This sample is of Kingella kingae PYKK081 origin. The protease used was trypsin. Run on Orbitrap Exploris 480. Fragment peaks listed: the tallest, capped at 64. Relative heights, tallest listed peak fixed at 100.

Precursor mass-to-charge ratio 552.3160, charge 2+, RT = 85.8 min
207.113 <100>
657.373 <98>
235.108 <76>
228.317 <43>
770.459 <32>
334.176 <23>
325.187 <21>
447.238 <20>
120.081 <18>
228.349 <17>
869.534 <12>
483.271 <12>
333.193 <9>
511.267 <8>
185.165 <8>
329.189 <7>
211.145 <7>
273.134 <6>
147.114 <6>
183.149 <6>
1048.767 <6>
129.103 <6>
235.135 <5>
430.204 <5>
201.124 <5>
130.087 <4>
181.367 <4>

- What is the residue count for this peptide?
  Peptide length = 9 residues.

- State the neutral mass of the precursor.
  Multiplying (m/z − 1.00728) by 2 gives a neutral mass of 1102.617 Da.

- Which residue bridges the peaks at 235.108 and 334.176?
  The interval measures 99.068 and matches valine (V), residue mass 99.068.

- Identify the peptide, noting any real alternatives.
  SFVIPINWK (confidence 99%)

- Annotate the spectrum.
  207.113: a2, 657.373: y5, 235.108: b2, 770.459: y6, 334.176: b3, 325.187: internal PIN, 447.238: y3, 120.081: immonium F, 869.534: y7, 333.193: y2, 511.267: internal PINW, 329.189: y5 2+, 211.145: internal IP, 147.114: y1, 183.149: internal IP-CO, 129.103: y1-H2O, 130.087: y1-NH3

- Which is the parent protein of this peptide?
  Chemotaxis phosphatase CheX-like domain-containing protein (NCTC10529_00113, A0AAX2J085), residues 130 to 138.

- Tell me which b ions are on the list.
  b2 and b3.